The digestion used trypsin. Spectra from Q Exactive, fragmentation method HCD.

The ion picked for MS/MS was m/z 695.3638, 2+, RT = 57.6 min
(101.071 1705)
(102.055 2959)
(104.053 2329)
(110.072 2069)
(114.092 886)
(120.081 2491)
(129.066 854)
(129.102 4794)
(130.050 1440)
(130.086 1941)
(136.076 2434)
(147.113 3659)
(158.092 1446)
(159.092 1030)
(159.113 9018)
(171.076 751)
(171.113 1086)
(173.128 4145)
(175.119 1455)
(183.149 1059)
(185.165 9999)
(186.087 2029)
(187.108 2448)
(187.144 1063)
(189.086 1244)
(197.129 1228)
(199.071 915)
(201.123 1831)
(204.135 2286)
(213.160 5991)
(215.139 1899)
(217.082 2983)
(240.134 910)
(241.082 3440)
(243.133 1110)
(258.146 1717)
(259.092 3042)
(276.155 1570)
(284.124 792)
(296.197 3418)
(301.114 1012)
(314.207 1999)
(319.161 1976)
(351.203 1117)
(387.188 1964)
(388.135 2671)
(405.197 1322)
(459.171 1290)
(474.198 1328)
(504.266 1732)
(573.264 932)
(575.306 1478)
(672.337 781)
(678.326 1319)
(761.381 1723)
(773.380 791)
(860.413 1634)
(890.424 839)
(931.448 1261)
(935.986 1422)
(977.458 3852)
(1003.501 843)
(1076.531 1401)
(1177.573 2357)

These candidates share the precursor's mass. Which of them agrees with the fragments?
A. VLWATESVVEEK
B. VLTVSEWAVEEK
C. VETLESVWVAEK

Candidate B: VLTVSEWAVEEK. The counts of b and y ions that match are 6 for A, 12 for B and 2 for C.

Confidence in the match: 0.99
What each peak is: 147.113 = y1+, 276.155 = y2+, 405.197 = y3+, 504.266 = y4+, 575.306 = y5+, 761.381 = y6+, 890.424 = y7+, 977.458 = y8+, 1076.531 = y9+, 1177.573 = y10+, 213.160 = b2+, 314.207 = b3+, 129.102 = y1-H2O+, 130.086 = y1-NH3+, 258.146 = y2-H2O+, 387.188 = y3-H2O+, 296.197 = b3-H2O+, 185.165 = a2+, 474.198 = int SEWA, 102.055 = imm E, 159.092 = imm W